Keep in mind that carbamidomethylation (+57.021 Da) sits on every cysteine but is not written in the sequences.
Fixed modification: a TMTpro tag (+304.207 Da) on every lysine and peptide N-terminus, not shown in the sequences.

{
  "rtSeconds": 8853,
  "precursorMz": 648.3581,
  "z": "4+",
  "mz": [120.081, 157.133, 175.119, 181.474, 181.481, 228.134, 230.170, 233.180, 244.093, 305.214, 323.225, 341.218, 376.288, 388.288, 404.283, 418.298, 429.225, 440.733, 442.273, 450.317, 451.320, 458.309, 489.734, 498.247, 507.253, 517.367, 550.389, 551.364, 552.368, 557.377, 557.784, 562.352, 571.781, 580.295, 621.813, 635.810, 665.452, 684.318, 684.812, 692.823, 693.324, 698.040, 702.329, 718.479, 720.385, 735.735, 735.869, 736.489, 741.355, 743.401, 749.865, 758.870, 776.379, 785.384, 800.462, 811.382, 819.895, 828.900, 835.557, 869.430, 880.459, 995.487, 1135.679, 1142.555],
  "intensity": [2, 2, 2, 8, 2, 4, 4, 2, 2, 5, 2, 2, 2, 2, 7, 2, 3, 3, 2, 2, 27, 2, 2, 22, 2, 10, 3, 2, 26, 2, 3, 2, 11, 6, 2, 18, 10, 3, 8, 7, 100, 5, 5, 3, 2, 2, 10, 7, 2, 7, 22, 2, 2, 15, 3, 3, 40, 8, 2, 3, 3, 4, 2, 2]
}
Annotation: -
Matches: no peptide assigned
Neutral mass: 2589.403 Da

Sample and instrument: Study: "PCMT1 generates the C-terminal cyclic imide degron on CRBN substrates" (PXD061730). Organisms in this study: Homo sapiens and Mus musculus. Experimental condition: run type: fraction series; material: hippocampus; tmt channels: wild type and Crbn knockout mice (4 each); fraction: 14. Protease for the digest: trypsin. MS/MS on Orbitrap Eclipse, fragmentation by HCD.